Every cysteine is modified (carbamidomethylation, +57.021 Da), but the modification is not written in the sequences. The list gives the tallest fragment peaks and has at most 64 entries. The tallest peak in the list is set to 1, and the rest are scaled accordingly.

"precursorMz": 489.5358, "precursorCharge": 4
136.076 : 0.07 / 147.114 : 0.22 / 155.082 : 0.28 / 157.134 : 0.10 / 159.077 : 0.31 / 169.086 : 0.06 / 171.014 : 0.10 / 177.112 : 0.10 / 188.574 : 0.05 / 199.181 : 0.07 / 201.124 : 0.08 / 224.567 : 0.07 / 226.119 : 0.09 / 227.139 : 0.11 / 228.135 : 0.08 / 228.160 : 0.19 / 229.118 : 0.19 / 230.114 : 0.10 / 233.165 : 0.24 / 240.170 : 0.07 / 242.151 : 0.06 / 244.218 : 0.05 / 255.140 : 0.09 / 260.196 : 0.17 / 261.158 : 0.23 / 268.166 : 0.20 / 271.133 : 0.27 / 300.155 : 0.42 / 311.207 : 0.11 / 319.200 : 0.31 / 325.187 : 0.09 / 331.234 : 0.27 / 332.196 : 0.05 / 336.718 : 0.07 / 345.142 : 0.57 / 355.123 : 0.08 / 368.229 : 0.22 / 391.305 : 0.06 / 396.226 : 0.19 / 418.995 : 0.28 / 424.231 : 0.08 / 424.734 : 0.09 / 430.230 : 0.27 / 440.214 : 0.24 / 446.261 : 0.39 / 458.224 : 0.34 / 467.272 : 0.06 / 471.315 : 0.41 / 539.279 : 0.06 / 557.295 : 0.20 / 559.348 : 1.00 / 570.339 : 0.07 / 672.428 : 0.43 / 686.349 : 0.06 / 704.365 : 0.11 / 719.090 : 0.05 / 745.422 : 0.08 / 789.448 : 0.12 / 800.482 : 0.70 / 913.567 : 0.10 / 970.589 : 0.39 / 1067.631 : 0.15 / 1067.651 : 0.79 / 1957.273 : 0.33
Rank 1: SAADIVFLAPGLGAIIDALK, 0.99
Formula: C91H151N21O26; Monoisotopic mass: 1954.1139 Da; Error: +0.1 ppm; Share of listed intensity explained: 70%; Backbone bonds with an ion: 16 of 19; Species: Sordaria macrospora; Neutral mass: 1954.114 Da
Matched peaks:
136.076 : 0.07 (none) / 147.114 : 0.22 (y1) / 155.082 : 0.28 (int PG) / 157.134 : 0.10 (none) / 159.077 : 0.31 (b2) / 169.086 : 0.06 (none) / 171.014 : 0.10 (none) / 177.112 : 0.10 (none) / 188.574 : 0.05 (none) / 199.181 : 0.07 (none) / 201.124 : 0.08 (int DI-CO) / 224.567 : 0.07 (none) / 226.119 : 0.09 (int APG) / 227.139 : 0.11 (none) / 228.135 : 0.08 (int GLG) / 228.160 : 0.19 (none) / 229.118 : 0.19 (int DI) / 230.114 : 0.10 (b3) / 233.165 : 0.24 (int FL-CO) / 240.170 : 0.07 (none) / 242.151 : 0.06 (int LGA) / 244.218 : 0.05 (none) / 255.140 : 0.09 (none) / 260.196 : 0.17 (y2) / 261.158 : 0.23 (int FL) / 268.166 : 0.20 (int PGL) / 271.133 : 0.27 (none) / 300.155 : 0.42 (int ADI) / 311.207 : 0.11 (none) / 319.200 : 0.31 (none) / 325.187 : 0.09 (int PGLG) / 331.234 : 0.27 (y3) / 332.196 : 0.05 (int FLA) / 336.718 : 0.07 (y6²⁺) / 345.142 : 0.57 (b4) / 355.123 : 0.08 (none) / 368.229 : 0.22 (none) / 391.305 : 0.06 (none) / 396.226 : 0.19 (int PGLGA) / 418.995 : 0.28 (none) / 424.231 : 0.08 (none) / 424.734 : 0.09 (none) / 430.230 : 0.27 (a5) / 440.214 : 0.24 (b5-H2O) / 446.261 : 0.39 (y4) / 458.224 : 0.34 (b5) / 467.272 : 0.06 (none) / 471.315 : 0.41 (none) / 539.279 : 0.06 (b6-H2O) / 557.295 : 0.20 (b6) / 559.348 : 1.00 (y5) / 570.339 : 0.07 (none) / 672.428 : 0.43 (y6) / 686.349 : 0.06 (b7-H2O) / 704.365 : 0.11 (b7) / 719.090 : 0.05 (none) / 745.422 : 0.08 (none) / 789.448 : 0.12 (none) / 800.482 : 0.70 (y8) / 913.567 : 0.10 (y9) / 970.589 : 0.39 (y10) / 1067.631 : 0.15 (none) / 1067.651 : 0.79 (y11) / 1957.273 : 0.33 (none)

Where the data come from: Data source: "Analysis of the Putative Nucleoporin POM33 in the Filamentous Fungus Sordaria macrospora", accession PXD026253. The sample was obtained from Sordaria macrospora. Conditions of this sample: material: mycelium; medium: biomalt maize medium (BMM), liquid; time: 3 days growth; extract: anti-TagRFP-T pulldown, in-gel tryptic digest. The peptides come from proteins digested with trypsin. Instrument | Q Exactive HF. The peak lists were processed by MaxQuant, which moves fragments of known charge to their 1+ m/z.